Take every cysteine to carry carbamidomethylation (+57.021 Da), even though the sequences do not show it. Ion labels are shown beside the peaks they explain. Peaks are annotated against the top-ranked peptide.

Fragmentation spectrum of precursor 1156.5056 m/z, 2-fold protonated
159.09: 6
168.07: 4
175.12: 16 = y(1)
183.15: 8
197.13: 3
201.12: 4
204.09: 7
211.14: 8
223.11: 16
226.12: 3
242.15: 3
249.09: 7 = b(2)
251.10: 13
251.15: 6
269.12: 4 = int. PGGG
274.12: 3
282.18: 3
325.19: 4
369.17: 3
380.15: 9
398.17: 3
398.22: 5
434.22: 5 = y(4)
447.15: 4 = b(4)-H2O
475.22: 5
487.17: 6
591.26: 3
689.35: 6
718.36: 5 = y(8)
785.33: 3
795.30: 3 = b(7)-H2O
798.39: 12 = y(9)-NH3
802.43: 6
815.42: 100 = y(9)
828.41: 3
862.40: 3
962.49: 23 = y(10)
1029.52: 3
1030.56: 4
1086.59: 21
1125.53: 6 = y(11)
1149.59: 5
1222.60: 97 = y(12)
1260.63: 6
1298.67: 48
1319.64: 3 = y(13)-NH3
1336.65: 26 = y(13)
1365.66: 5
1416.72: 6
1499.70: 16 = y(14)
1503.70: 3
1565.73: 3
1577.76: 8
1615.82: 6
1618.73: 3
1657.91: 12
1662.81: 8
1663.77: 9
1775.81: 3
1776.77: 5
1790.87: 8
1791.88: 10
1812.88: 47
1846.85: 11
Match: TM(ox)SEGQYYNPYFPGGGIGMAR
Confidence in the match: 99%
Next best: none in contention
Mods: oxidation on M2; Mass error: -3.1 ppm; Explained intensity: 46%; Bond coverage: 10 of 20; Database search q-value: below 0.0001; Species: Schistosoma mansoni; Measured neutral mass: 2310.997 Da

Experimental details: Sample from Schistosoma mansoni. Recorded for this sample: material: male posterior third (back end); time: adult, 45 days after mouse infection; sex: male. Digestion: trypsin.